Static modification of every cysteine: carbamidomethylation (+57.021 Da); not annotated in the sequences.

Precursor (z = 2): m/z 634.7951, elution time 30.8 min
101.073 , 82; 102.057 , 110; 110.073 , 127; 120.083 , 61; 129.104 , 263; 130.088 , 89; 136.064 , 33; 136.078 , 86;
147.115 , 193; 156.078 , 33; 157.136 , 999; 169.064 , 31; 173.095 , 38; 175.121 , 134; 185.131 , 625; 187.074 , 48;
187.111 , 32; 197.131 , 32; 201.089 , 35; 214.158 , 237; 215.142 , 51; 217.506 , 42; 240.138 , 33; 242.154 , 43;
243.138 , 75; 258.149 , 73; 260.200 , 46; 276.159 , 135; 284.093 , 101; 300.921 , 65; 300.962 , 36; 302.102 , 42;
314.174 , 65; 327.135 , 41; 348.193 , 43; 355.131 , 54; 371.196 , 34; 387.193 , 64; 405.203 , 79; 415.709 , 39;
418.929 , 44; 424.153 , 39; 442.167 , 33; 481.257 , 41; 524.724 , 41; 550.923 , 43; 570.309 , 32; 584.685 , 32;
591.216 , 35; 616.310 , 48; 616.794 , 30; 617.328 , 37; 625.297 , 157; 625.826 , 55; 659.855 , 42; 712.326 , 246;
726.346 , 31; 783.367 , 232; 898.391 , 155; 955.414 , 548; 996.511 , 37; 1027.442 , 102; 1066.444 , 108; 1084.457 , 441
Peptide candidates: unknown

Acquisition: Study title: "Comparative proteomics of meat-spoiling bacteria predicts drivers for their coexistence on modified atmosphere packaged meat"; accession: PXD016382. Experimental condition: material: bacterial cells; medium: meat simulation medium; time: exponential growth phase. The protease here was trypsin. Instrument: Q Exactive HF-X, HCD.